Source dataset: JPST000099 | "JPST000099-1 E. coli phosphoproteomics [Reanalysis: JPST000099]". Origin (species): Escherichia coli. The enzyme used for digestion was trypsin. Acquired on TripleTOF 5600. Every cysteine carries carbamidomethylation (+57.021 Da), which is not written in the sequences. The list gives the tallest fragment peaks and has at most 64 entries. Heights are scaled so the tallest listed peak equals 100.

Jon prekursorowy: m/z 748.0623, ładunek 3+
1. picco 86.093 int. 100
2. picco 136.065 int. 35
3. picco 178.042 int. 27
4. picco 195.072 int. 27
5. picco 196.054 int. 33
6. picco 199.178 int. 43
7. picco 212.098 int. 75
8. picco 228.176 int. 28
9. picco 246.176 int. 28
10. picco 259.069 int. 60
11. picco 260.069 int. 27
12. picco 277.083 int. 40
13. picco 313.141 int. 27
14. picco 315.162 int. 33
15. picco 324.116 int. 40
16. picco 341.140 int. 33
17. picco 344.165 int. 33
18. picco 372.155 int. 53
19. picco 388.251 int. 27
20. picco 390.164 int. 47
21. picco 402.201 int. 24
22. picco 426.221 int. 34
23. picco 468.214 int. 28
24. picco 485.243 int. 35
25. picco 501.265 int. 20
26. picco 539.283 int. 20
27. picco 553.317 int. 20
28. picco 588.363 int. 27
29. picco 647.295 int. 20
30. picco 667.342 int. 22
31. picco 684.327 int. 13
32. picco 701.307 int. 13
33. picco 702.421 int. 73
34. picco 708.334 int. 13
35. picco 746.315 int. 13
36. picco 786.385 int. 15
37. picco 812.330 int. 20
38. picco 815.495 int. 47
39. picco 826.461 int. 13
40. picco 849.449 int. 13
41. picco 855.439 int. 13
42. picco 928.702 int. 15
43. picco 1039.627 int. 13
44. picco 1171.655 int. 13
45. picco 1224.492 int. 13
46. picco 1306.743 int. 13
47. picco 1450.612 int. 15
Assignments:
  246.176 y_2+ +VK
  388.251 y_4+ +AA
  588.363 y_6+ +SL
  815.495 y_8+ +LN
  1171.655 y_11+ +NEL
  277.083 b_2+ +EM(+15.99)
  390.164 b_3+ +L
  259.069 b_2-H2O+
  372.155 b_3-H2O+
  485.243 b_4-H2O+
  315.162 int LNS
  341.140 int PNE
  86.093 Imm-L/I
First choice: EM(+15.99)LIADGIDPNELLNSLAAVK, probability 0.90
Elemental formula: C97H164N24O34S; Calculated monoisotopic mass: 2241.1562 Da; Precursor error: +3.9 ppm; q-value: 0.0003; Protein's organism: Escherichia coli